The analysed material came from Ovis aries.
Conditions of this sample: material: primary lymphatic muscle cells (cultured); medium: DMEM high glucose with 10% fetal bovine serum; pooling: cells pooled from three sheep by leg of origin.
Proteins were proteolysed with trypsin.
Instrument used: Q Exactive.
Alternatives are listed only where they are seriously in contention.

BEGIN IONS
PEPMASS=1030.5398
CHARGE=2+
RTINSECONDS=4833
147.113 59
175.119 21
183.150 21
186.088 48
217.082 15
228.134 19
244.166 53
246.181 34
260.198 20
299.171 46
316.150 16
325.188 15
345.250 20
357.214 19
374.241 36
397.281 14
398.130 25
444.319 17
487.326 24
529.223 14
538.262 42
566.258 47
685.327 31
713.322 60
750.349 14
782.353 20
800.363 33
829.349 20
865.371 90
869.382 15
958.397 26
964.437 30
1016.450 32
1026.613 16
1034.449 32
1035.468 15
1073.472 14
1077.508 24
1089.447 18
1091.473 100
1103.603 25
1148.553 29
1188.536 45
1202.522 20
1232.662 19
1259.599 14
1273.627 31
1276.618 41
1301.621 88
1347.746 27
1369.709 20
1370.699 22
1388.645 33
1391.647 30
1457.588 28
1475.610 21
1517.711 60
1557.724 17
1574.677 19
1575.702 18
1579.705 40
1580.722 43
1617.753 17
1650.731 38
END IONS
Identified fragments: [(147.11, "y1 +K"), (246.18, "y2 +V"), (345.25, "y3 +V"), (444.32, "y4 +V"), (1026.61, "y10"), (1347.75, "y13 +SSF"), (566.26, "b5"), (713.32, "b6 +F"), (800.36, "b7 +S"), (1034.45, "b9 +SF"), (1091.47, "b10 +G"), (1188.54, "b11 +P"), (1301.62, "b12 +I"), (1388.65, "b13 +S"), (1517.71, "b14 +E"), (782.35, "b7-H2O"), (869.38, "b8-H2O"), (1016.45, "b9-H2O"), (1073.47, "b10-H2O"), (750.35, "b14-H2O++"), (538.26, "a5"), (685.33, "a6"), (1273.63, "a12"), (316.15, "int SEV"), (397.28, "int VVVV")]
Rank 1: ALEDHFSSFGPISEVVVVK (prob. 0.99)
Formula: C95H146N22O29
Theoretical neutral mass: 2059.0626 Da
Error: +1.2 ppm
Bond coverage: 13 of 18
Neutral mass: 2059.065 Da
Residues whose order the peaks leave open: A1-H5, S8-F9
Likely interfering peptide: GQLIAGMDQALVGMC[Carbamidomethyl]VNER/2 at m/z 1031.49, with y1 175.12, b2 186.09, b3 299.17, y7 865.37, y8 964.44, y10 1148.55, y11 1276.62, y12 1391.65, y14 1579.71, y15 1650.73